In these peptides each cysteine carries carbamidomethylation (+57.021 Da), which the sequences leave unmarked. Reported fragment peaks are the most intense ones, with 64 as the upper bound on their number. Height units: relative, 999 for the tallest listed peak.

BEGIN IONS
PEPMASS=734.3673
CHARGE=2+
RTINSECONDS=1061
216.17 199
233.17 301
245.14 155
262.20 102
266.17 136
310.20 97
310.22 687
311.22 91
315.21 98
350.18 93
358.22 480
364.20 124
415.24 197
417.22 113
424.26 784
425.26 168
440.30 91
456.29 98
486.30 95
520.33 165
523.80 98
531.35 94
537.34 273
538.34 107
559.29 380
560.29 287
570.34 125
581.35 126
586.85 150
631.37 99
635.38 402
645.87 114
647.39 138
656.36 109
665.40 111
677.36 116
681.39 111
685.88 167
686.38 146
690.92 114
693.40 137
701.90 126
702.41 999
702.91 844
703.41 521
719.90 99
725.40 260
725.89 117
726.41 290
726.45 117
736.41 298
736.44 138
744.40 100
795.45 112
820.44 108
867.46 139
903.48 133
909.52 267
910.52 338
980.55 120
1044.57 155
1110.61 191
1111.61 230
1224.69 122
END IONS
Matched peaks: 424.26 y3 | 310.22 y2 | 358.22 b3 | 559.29 b6 | 537.34 y4 | 909.52 y7 | 725.40 precursor-18^2 | 415.24 b4 | 1110.61 y10 | 425.26 y3 13C | 685.88 y12^2 | 520.33 y4-17 | 245.14 b2 | 1044.57 b10 | 647.39 y5-18 | 903.48 a9 | 795.45 y6-17 | 665.40 y5 | 656.36 b7 | 538.34 y4 13C
First choice: PM[+15.9949]LGGSPFQINYK (prob. 99%)
Modified residues: oxidation on M2
Chemical formula: C67H102N16O19S
Cleavages seen: 10 of 12
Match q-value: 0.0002
Protein's organism: Saccharomyces cerevisiae
Measured neutral mass: 1466.720 Da
Order not fixed by the main ion series: G5-S6, Y12-K13

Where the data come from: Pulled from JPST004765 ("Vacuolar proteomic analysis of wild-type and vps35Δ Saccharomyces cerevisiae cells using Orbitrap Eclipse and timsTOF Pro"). Organism: Saccharomyces cerevisiae. Sample details: strain: BY4741; material: isolated vacuoles; genotype: wild type; time: stationary phase. Digestion: trypsin. Fragment masses are of low resolution, good to about 0.5 m/z.